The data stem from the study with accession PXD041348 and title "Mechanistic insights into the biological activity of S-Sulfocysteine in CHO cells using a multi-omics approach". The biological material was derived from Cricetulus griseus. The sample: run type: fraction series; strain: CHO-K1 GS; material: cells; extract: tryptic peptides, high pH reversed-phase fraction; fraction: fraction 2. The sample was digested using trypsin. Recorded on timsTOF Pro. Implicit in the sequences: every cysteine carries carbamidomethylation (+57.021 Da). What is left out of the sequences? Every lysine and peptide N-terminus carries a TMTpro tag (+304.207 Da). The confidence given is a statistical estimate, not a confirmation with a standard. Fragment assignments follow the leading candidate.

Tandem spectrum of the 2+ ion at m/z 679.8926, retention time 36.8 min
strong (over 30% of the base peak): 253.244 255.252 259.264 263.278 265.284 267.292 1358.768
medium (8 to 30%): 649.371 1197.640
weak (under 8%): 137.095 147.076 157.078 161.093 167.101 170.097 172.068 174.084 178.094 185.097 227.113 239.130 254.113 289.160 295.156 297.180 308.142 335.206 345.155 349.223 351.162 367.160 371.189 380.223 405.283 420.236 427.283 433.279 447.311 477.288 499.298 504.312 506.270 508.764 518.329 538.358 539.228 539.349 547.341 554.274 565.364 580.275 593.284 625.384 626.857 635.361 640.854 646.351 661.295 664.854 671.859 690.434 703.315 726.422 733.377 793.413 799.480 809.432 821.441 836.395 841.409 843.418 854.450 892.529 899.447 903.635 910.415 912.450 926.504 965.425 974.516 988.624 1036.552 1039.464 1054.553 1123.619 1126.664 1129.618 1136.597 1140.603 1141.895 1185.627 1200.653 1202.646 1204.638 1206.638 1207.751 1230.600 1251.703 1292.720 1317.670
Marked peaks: 405.28 (a1+); 433.28 (b1+); 504.31 (b2+); 538.36 (y2+); 625.38 (y3+); 726.42 (y4+); 821.44 (b5+); 926.50 (y6+)
Putative peptide: QAETSSK [tentative, 40%]